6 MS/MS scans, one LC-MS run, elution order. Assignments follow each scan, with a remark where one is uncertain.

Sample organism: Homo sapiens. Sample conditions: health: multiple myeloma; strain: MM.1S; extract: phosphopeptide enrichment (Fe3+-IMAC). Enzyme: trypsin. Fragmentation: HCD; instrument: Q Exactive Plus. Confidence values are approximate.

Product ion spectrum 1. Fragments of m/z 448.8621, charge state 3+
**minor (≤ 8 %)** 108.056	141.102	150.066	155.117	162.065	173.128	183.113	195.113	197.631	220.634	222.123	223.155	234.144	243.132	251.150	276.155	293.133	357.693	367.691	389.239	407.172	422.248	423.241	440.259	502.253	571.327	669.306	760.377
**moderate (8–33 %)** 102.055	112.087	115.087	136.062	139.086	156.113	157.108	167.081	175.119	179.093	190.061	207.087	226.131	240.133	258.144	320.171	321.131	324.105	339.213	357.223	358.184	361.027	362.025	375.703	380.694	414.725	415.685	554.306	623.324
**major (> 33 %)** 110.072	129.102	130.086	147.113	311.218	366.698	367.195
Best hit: RS(+79.97)LTNS(+79.97)HLEK
Match probability: 75%
Alternatives: RSLT(+79.97)NS(+79.97)HLEK (confidence 20%)
These differ only in where the modification sits.
From protein: Sodium-coupled neutral amino acid symporter 1 (SLC38A1, Q9H2H9)
Ion assignments for the leading candidate: 102.06: imm. E, 110.07: imm. H, 112.09: imm. R-NH3, 129.10: y1-H2O, 130.09: y1-NH3, 147.11: y1, 220.63: b4-H3PO4++, 226.13: b2-H3PO4, 258.14: y2-H2O, 276.16: y2, 324.11: b2, 339.21: b3-H3PO4, 389.24: y3, 440.26: b4-H3PO4, 554.31: b5-H3PO4

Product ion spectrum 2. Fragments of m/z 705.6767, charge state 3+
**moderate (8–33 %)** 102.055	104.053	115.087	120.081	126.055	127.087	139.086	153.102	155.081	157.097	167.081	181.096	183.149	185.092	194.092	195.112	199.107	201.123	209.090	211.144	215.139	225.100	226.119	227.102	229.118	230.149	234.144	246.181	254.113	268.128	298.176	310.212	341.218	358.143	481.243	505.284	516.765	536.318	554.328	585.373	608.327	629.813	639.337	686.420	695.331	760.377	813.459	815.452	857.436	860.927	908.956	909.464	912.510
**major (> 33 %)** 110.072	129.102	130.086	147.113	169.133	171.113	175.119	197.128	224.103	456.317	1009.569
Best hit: ATS(+79.97)PSKSVAHGQAPEMPLVK
Match probability: 35%
Alternatives: AT(+79.97)SPSKSVAHGQAPEMPLVK (confidence 30%); ATSPS(+79.97)KSVAHGQAPEMPLVK (confidence 15%); ATSPSKS(+79.97)VAHGQAPEMPLVK (confidence 5%)
These differ only in where the modification sits.
From protein: Lysine-rich nucleolar protein 1 (KNOP1, Q1ED39)
Ion assignments for the leading candidate: 102.06: imm. E, 104.05: imm. M, 110.07: imm. H, 129.10: y1-H2O, 130.09: y1-NH3, 147.11: y1, 155.08: b2-H2O, 246.18: y2, 456.32: y4, 639.34: y12++, 813.46: y7

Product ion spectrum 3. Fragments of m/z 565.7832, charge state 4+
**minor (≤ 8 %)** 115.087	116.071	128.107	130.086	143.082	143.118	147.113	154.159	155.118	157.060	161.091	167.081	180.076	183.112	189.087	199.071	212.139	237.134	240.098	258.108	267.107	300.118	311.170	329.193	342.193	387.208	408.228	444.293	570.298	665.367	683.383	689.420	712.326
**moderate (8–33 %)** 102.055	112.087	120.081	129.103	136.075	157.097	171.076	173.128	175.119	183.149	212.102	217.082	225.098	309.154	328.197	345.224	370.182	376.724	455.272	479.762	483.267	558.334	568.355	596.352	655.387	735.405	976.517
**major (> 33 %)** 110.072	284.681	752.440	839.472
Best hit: LS(+79.97)RGSISSTSEVHSPPNVGLR
Match probability: 55%
Alternatives: LSRGS(+79.97)ISSTSEVHSPPNVGLR (confidence 40%)
These differ only in where the modification sits.
From protein: PH-interacting protein (PHIP, Q8WWQ0)
Ion assignments for the leading candidate: 102.06: imm. E, 110.07: imm. H, 112.09: imm. R-NH3, 129.10: internal VG-CO, 157.10: internal VG, 161.09: internal ST-CO, 171.08: internal ST-H2O, 175.12: y1, 183.11: b2-H3PO4, 189.09: internal ST, 199.07: internal SE-H2O, 212.10: internal PN, 217.08: internal SE, 225.10: internal HS, 237.13: internal VH, 309.15: internal PPN, 311.17: internal PNV, 328.20: y6++, 342.19: b7-H3PO4++, 345.22: y3, 376.72: y7++, 444.29: y4, 479.76: y9-H2O++, 483.27: b5-H3PO4, 558.33: y5, 596.35: b6-H3PO4, 655.39: y6, 683.38: b7-H3PO4, 752.44: y7, 839.47: y8

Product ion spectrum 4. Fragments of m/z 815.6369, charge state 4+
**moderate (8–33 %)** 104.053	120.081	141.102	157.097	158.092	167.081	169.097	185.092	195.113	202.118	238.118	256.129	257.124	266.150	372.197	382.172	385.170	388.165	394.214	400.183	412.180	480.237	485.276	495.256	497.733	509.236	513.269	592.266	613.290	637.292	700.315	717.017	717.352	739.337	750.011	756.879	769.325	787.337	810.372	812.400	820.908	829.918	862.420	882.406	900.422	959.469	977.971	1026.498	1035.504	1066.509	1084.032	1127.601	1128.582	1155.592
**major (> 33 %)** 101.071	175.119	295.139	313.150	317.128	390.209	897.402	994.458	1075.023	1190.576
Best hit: MGQAPSQSLLPPAQDQPRS(+79.97)PVPSAFSDQSR
Match probability: 99%
Theoretical neutral mass: 3258.5129 Da
Bonds covered: 12 of 29
From protein: Serine/arginine repetitive matrix protein 2 (SRRM2, Q9UQ35)
Residues whose order the peaks leave open: M1-Q3, P5-S8, L10-S19, P20-V21, S26-D27, Q28-S29
Ion assignments: 101.07: imm. Q, 104.05: imm. M, 120.08: imm. F, 141.10: internal AP-CO, 157.10: internal PS-CO, 158.09: y1-NH3, 167.08: internal PS-H2O, 169.10: internal AP, 175.12: y1, 185.09: internal PS, 195.11: internal PP, 238.12: internal APS-H2O, 256.13: internal APS, 257.12: internal GQA, 266.15: internal PPA, 295.14: internal PSQ-H2O, 313.15: internal PSQ, 317.13: b3, 372.20: y3-H2O, 388.17: b4, 390.21: y3, 400.18: internal PSQS, 412.18: internal PAQD, 497.73: y9++, 509.24: internal PPAQD, 513.27: internal PSQSL, 592.27: y5, 637.29: internal PPAQDQ, 739.34: y6, 756.88: y14-H3PO4++, 769.33: b8-H2O, 787.34: b8, 810.37: y7, 820.91: y15-H3PO4++, 882.41: b9-H2O, 897.40: y8, 900.42: b9, 977.97: y18-H3PO4++, 994.46: y9, 1026.50: y19-H3PO4++, 1075.02: y20-H3PO4++, 1190.58: y11

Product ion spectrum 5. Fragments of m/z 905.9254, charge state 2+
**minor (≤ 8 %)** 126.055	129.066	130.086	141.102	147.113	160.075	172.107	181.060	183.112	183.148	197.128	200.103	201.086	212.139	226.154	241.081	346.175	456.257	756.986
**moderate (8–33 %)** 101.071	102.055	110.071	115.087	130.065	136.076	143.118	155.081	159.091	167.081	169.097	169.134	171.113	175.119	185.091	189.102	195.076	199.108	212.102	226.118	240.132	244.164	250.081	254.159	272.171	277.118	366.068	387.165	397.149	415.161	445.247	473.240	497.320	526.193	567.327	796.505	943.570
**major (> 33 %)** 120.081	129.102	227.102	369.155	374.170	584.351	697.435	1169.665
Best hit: (-17.03)-QSS(+79.97)FEPEFVISPRPK
Match probability: 50%
Alternatives: (-17.03)-QS(+79.97)SFEPEFVISPRPK (confidence 45%)
These differ only in where the modification sits.
From protein: RecQ-mediated genome instability protein 1 (RMI1, Q9H9A7)
Ion assignments for the leading candidate: 101.07: imm. Q, 102.06: imm. E, 120.08: imm. F, 129.10: y1-H2O, 130.09: y1-NH3, 147.11: y1, 181.06: b2-H2O, 226.15: y2-H2O, 244.16: y2, 366.07: b3, 374.17: internal FEP, 415.16: b4-H3PO4, 473.24: internal PEFV, 497.32: y4, 567.33: y5-NH3, 584.35: y5, 697.44: y6, 796.51: y7, 943.57: y8, 1169.67: y10

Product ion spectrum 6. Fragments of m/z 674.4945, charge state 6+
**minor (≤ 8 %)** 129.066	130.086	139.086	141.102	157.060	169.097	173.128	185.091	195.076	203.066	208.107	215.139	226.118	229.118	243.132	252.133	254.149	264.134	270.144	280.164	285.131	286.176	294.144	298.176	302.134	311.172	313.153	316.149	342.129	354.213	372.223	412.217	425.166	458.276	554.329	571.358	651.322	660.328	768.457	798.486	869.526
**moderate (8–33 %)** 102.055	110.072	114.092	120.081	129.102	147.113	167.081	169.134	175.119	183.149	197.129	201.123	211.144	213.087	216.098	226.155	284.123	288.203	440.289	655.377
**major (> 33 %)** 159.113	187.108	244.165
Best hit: SVVSDLEADDVKGSVPLSSS(+79.97)PPATHFPDETEITNPVPK
Match probability: 25%
Alternatives: SVVSDLEADDVKGS(+79.97)VPLSSSPPATHFPDETEITNPVPK (confidence 10%); SVVSDLEADDVKGSVPLSS(+79.97)SPPATHFPDETEITNPVPK (confidence 5%); SVVSDLEADDVKGSVPLS(+79.97)SSPPATHFPDETEITNPVPK (confidence 5%)
These differ only in where the modification sits.
Ion assignments for the leading candidate: 102.06: imm. E, 110.07: imm. H, 120.08: imm. F, 129.10: y1-H2O, 130.09: y1-NH3, 147.11: y1, 159.11: a2, 169.10: b2-H2O, 169.13: internal VP-CO, 173.13: internal LS-CO, 183.15: internal PL-CO, 185.09: internal PD-CO, 187.11: b2, 197.13: internal VP, 201.12: internal LS, 203.07: internal SD, 211.14: internal PL, 213.09: internal PD, 215.14: internal IT, 216.10: internal TN, 226.16: y2-H2O, 229.12: internal DL, 243.13: internal LE, 244.17: y2, 252.13: internal PAT-H2O, 270.14: internal PAT, 280.16: internal PLS-H2O, 284.12: internal VSD-H2O, 286.18: b3, 298.18: internal PLS, 302.13: internal VSD, 311.17: internal NPV, 313.15: internal TNP, 316.15: internal SDL, 342.13: internal PDE, 372.22: internal VKGS, 412.22: internal TNPV, 440.29: y4, 554.33: y5, 651.32: internal PPATHF, 655.38: y6, 768.46: y7